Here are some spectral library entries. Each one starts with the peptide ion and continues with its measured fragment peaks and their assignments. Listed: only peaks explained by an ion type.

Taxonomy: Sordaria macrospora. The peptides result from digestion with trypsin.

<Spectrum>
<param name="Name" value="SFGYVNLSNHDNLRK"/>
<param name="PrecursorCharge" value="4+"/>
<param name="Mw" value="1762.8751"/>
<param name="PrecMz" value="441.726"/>
<mz>129.1021 136.0757 147.1121 193.0969 200.1398 207.1128 214.1187 221.0913 228.1338 235.1075 292.1283 303.2130 320.1592 427.1981 448.7387 455.1913 483.2532 483.7438 526.2638 530.3421 536.2498 539.7922 540.2810 554.2639 596.8165 605.8167 645.3685 655.3484 765.3921 782.4244 896.4661 983.5026 1096.5746 1193.6055 1292.6636</mz>
<RelativeIntensity>4 45 3 53 8 100 6 15 4 16 15 4 2 13 8 4 1 8 2 15 1 1 3 1 2 19 25 12 2 30 9 48 18 26 24</RelativeIntensity>
<ann>"y(1)-18" "imm. Y" "y(1)" "int. GY-28" "y(3)-17^2" "a(2)" "int. VN" "int. GY" "int. NL" "b(2)" "b(3)" "y(2)" "int. GYV" "a(4)" "y(7)^2" "b(4)" "y(8)-18^2" "y(8)-17^2" "a(5)" "y(4)" "b(5)-18" "y(9)-18^2" "y(9)-17^2" "b(5)" "y(10)-18^2" "y(10)^2" "y(5)" "y(11)^2" "y(13)^2" "y(6)" "y(7)" "y(8)" "y(9)" "y(10)-17" "y(11)-17"</ann>
</Spectrum>
Assignment confidence: near certain, 99%

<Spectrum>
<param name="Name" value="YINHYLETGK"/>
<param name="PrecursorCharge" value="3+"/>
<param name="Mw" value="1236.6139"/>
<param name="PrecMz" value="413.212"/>
<mz>86.0955 102.0553 110.0712 129.1025 130.0860 136.0756 147.1126 186.1239 204.1343 224.1137 228.1350 249.1594 252.1092 277.1544 301.1291 305.1815 365.1918 415.1700 416.2144 424.2182 434.2252 472.7287 481.2405 500.2625 511.2304 528.2557 528.7803 529.2698 537.7809 543.2545 547.3086 691.3211 710.3720 847.4319 961.4711</mz>
<RelativeIntensity>27 3 14 15 8 100 11 3 11 4 1 23 13 3 2 16 4 4 7 13 6 6 10 4 3 6 1 5 5 1 14 1 24 6 1</RelativeIntensity>
<ann>"imm. L/I" "imm. E" "imm. H" "y(1)-18" "y(1)-17" "imm. Y" "y(1)" "y(2)-18" "y(2)" "int. NH-28" "int. IN" "a(2)" "int. NH" "b(2)" "int. HY" "y(3)" "int. INH" "int. NHY" "y(4)-18" "y(7)^2" "y(4)" "y(8)-17^2" "y(8)^2" "a(4)" "b(4)-17" "b(4)" "y(9)-18^2" "y(9)-17^2" "y(9)^2" "int. HYLE" "y(5)" "b(5)" "y(6)" "y(7)" "y(8)"</ann>
</Spectrum>
Assignment confidence: near certain, 99%

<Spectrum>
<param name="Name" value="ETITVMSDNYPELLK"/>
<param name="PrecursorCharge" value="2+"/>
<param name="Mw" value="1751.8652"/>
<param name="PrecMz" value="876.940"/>
<mz>129.1024 130.0866 136.0756 147.1130 173.1283 183.1127 187.1444 197.1289 201.1230 203.1020 213.0867 215.1390 227.1022 231.0968 260.1974 326.1715 340.1884 344.1801 373.2807 427.2188 445.2310 453.2683 526.2935 599.3748 762.4442 859.4515 991.5062 1078.5370 1192.5663 1209.5826 1308.6663 1409.6837 1410.6868</mz>
<RelativeIntensity>9 6 16 13 11 3 10 15 15 3 42 18 9 21 10 31 14 4 11 62 19 5 25 89 6 3 33 72 16 100 17 26 40</RelativeIntensity>
<ann>"y(1)-18" "y(1)-17" "imm. Y" "y(1)" "int. TV-28" "int. TV-18" "int. TI-28" "int. TI-18" "int. TV" "a(2)" "b(2)-18" "int. TI" "int. PE" "b(2)" "y(2)" "b(3)-18" "int. PEL" "b(3)" "y(3)" "b(4)-18" "b(4)" "int. PELL" "b(5)-18" "y(5)" "y(6)" "y(7)-17" "y(8)" "y(9)" "y(10)-17" "y(10)" "y(11)" "y(12)" "y(12) M+1"</ann>
</Spectrum>
Assignment confidence: near certain, 99%

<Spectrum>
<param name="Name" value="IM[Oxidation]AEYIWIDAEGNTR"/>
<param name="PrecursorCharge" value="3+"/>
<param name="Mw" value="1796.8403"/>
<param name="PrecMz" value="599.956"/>
<mz>159.0918 175.1188 197.1286 348.1204 447.2265 461.2043 511.1850 576.2722 596.2695 624.2678 647.3101 709.3595 737.3494 744.3182 762.3384 875.4250 923.4286 1061.4894</mz>
<RelativeIntensity>49 11 32 5 29 8 8 19 6 22 37 4 19 5 100 28 9 5</RelativeIntensity>
<ann>"imm. W" "y(1)" "b(2)-64" "int. M[Oxidation]AE" "y(4)" "b(4)" "int. M[Oxidation]AEY" "y(5)" "a(5)" "b(5)" "y(6)" "a(6)" "b(6)" "y(7)-18" "y(7)" "y(8)" "b(7)" "y(9)"</ann>
</Spectrum>
Assignment confidence: near certain, 99%

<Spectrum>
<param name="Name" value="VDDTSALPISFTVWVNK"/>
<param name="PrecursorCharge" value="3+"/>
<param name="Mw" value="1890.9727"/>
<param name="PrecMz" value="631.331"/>
<mz>147.1125 159.0911 183.1488 187.1072 189.0865 211.1436 215.1018 217.0818 244.1296 258.1595 261.1551 280.1644 286.1541 298.1752 314.0983 330.1289 332.1082 360.2255 375.1525 435.2195 546.3024 571.2345 589.2412 645.3689 684.3197 702.3291 746.4163 799.3832 893.4807 980.5201 1093.6005 1190.6423</mz>
<RelativeIntensity>14 18 64 13 6 30 22 9 8 9 45 15 16 17 6 5 12 26 6 9 81 19 31 39 25 51 63 8 16 100 14 18</RelativeIntensity>
<ann>"y(1)" "imm. W" "int. LP-28" "a(2)" "int. TS" "int. LP" "b(2)" "int. DT" "y(2)-17" "int. VW-28" "y(2)" "int. PIS-18" "int. VW" "int. PIS" "int. DDT-18" "b(3)" "int. DDT" "y(3)" "int. DTSA" "int. SFTV" "y(4)" "b(6)-18" "b(6)" "y(5)" "b(7)-18" "b(7)" "y(6)" "b(8)" "y(7)" "y(8)" "y(9)" "y(10)"</ann>
</Spectrum>
Assignment confidence: near certain, 99%

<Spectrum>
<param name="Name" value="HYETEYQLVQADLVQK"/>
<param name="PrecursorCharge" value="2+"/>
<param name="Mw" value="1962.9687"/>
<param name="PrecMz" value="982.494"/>
<mz>147.1123 228.1334 257.1604 258.1436 273.1336 275.1709 301.1287 315.1293 374.2398 412.1606 430.1710 487.3228 513.2050 531.2176 602.3499 642.2426 660.2635 673.3896 784.4215 801.4437 823.3203 900.5187 951.3826 973.9880 1013.5949 1046.4476 1064.4641 1124.6343 1141.6421 1163.5406 1291.5807 1304.7118 1305.7148 1433.7361 1434.7504 1460.6538 1477.6448 1534.7986 1590.7214 1591.7245 1646.8037</mz>
<RelativeIntensity>12 13 21 40 62 31 100 18 20 46 22 30 7 9 21 6 30 24 17 29 25 34 39 14 20 4 50 6 8 52 18 17 17 7 11 4 5 8 9 16 9</RelativeIntensity>
<ann>"y(1)" "int. VQ" "y(2)-18" "y(2)-17" "a(2)" "y(2)" "b(2)" "int. QAD" "y(3)" "b(3)-18" "b(3)" "y(4)" "b(4)-18" "b(4)" "y(5)" "b(5)-18" "b(5)" "y(6)" "y(7)-17" "y(7)" "b(6)" "y(8)" "b(7)" "precursor-17^2" "y(9)" "b(8)-18" "b(8)" "y(10)-17" "y(10)" "b(9)" "b(10)" "y(11)" "y(11) M+1" "y(12)" "y(12) M+1" "b(12)-17" "b(12)" "y(13)" "b(13)" "b(13) M+1" "y(14)-17"</ann>
</Spectrum>
Assignment confidence: near certain, 99%